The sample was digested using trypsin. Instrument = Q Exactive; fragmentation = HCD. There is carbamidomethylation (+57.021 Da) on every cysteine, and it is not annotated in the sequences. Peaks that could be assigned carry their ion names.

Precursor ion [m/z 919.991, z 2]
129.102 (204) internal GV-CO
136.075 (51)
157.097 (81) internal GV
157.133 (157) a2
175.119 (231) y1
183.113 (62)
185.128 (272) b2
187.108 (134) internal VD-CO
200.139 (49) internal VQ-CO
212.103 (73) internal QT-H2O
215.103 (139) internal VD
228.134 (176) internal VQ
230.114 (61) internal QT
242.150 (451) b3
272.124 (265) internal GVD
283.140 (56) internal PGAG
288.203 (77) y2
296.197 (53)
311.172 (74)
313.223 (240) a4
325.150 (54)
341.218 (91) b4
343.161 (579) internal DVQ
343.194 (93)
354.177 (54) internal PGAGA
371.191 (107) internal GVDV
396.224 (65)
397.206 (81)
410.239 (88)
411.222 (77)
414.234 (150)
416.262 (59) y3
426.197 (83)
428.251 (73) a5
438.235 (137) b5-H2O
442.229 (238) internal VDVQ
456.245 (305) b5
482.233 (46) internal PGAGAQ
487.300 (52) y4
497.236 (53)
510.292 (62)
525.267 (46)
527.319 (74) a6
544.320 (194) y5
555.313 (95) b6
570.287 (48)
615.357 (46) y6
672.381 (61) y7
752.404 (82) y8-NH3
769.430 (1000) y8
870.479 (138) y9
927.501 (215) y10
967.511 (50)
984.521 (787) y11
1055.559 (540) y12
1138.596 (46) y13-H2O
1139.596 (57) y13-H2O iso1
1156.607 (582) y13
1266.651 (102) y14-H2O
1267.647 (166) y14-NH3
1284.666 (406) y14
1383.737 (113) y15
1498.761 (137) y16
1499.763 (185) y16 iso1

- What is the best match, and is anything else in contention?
  IAGVDVQTAGGTPGAGAQIR (0.99)